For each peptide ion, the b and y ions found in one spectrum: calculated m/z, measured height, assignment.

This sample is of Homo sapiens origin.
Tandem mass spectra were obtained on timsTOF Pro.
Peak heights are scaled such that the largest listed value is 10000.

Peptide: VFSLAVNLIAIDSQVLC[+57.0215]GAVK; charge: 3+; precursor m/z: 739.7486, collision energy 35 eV
518.297 (3818) = b5;
534.270 (5806) = y5;
617.366 (4946) = b6;
647.354 (4839) = y6;
731.409 (591) = b7;
746.423 (1398) = y7;
800.940 (3064) = y15²⁺;
844.493 (4033) = b8;
850.474 (7310) = y16²⁺;
874.482 (10000) = y8;
957.577 (1451) = b9;
961.514 (4785) = y9;
1028.614 (3979) = b10;
1260.662 (4141) = y12

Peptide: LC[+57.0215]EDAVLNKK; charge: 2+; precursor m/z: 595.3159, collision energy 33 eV
274.122 (985) = b2;
275.208 (1570) = y2;
389.251 (3047) = y3;
403.165 (1624) = b3;
502.335 (7666) = y4;
518.192 (1442) = b4;
589.229 (1460) = b5;
601.403 (8813) = y5;
672.440 (4873) = y6;
688.297 (730) = b6;
787.467 (10000) = y7;
801.381 (1113) = b7;
915.424 (1387) = b8;
916.510 (6567) = y8;
1043.519 (365) = b9;
1076.541 (2883) = y9

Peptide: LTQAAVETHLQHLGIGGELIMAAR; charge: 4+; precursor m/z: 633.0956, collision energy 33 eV
215.139 (5400) = b2;
317.193 (4375) = y3;
343.198 (5850) = b3;
448.234 (10000) = y4;
485.272 (2678) = b5;
561.318 (6250) = y5;
674.402 (3660) = y6;
713.383 (5757) = b7;
733.401 (5537) = y14²⁺;
750.402 (4285) = b14²⁺;
803.444 (4419) = y7;
814.430 (2947) = b8;
835.455 (804) = b16²⁺;
860.466 (2233) = y8;
863.965 (4778) = b17²⁺;
908.996 (3616) = y17²⁺;
917.487 (5894) = y9;
928.487 (4597) = b18²⁺;
951.489 (6069) = b9;
973.517 (3840) = y18²⁺;
1023.052 (1295) = y19²⁺;
1030.571 (3347) = y10;
1058.570 (3347) = y20²⁺;
1064.573 (1697) = b10;
1087.593 (2769) = y11;
1094.089 (4106) = y21²⁺;
1200.677 (3347) = y12;
1337.736 (2142) = y13